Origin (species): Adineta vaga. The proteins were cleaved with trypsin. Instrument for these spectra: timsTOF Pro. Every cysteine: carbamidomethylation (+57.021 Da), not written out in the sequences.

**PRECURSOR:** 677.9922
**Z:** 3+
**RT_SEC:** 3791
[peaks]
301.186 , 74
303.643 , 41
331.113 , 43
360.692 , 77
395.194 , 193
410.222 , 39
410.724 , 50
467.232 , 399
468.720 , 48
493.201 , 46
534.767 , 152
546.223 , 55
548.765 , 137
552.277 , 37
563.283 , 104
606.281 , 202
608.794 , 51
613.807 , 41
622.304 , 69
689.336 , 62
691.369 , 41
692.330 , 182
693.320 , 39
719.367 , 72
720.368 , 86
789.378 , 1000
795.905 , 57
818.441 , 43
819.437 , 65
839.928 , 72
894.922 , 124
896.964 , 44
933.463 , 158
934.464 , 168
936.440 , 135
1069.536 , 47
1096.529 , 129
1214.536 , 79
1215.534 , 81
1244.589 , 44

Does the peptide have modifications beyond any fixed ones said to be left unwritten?
Nope.

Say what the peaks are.
  301.186 y3
  563.283 y5
  692.330 y6
  789.378 y7
  395.194 y7^2+
  936.440 y8
  468.720 y8^2+
  1214.536 y10
  606.281 b5
  303.643 b5^2+
  719.367 b6
  818.441 b7
  933.463 b8
  467.232 b8^2+
  1096.529 b9
  548.765 b9^2+
  622.304 b10^2+
  894.922 b15^2+
  691.369 a6
  493.201 internal-MHSH
  546.223 internal-PEFDG
  934.464 b8 isotope
  1215.534 y10 isotope

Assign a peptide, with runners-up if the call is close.
IMHSHLVDYFPEFDGPK
Confidence: 0.99